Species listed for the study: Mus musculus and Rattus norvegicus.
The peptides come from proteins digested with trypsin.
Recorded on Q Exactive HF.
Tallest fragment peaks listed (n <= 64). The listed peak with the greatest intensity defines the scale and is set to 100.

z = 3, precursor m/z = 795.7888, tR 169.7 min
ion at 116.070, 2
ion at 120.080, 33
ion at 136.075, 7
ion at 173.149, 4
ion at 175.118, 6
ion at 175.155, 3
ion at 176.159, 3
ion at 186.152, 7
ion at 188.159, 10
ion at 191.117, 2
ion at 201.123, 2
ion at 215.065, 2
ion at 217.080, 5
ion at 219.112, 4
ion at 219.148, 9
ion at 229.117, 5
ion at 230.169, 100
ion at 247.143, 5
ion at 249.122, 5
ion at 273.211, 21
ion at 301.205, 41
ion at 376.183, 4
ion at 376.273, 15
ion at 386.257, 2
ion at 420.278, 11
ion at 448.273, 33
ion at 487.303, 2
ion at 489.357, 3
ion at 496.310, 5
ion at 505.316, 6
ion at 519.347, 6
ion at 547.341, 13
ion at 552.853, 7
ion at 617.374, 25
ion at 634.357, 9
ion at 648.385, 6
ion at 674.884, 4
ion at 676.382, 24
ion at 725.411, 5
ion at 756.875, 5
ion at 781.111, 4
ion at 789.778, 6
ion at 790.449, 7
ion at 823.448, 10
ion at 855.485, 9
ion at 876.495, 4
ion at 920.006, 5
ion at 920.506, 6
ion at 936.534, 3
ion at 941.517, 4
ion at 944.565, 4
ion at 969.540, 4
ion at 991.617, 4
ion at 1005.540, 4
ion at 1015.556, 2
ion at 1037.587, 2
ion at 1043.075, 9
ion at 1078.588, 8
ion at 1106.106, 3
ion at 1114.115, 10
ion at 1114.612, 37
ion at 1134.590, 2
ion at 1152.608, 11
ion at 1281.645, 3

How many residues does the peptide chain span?
Number of residues: 14.

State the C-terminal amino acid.
Lysine, symbol K.

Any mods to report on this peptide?
Yes, record a TMT 6/10/11-plex tag on the N-terminus, a TMT 6/10/11-plex tag on K11 and a TMT 6/10/11-plex tag on K14.

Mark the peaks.
376.273	y1 +K(tmt)
505.316	y2 +E
634.357	y3 +E
991.617	y4 +K(tmt)
496.310	y4^2+
552.853	y5^2+ +I
617.374	y6^2+ +E
674.884	y7^2+ +D
725.411	y8^2+ +T
855.485	y10^2+ +FL
920.006	y11^2+ +E
969.540	y12^2+ +V
1043.075	y13^2+ +F
301.205	b1 +(tmt)-A
448.273	b2 +F
547.341	b3 +V
676.382	b4 +E
823.448	b5 +F
936.534	b6 +L
1037.587	b7 +T
1152.608	b8 +D
1281.645	b9 +E
876.495	b11^2+ +IK(tmt)
1005.540	b13^2+ +EE
487.303	y2-H2O
1134.590	b8-H2O
273.211	a1
420.278	a2
519.347	a3
648.385	a4
789.778	prec-H2O^3+
201.123	VE-CO internal
217.080	TD internal
219.148	FV-CO internal
229.117	VE internal
247.143	FV internal
376.183	FVE internal
120.080	F immonium
230.169	whole tag
920.506	y11^2+ isotope

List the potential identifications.
(tmt)-AFVEFLTDEIK(tmt)EEK(tmt), high

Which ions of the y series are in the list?
y1, y2, y3, y4, y5, y6, y7, y8, y10, y11, y12 and y13.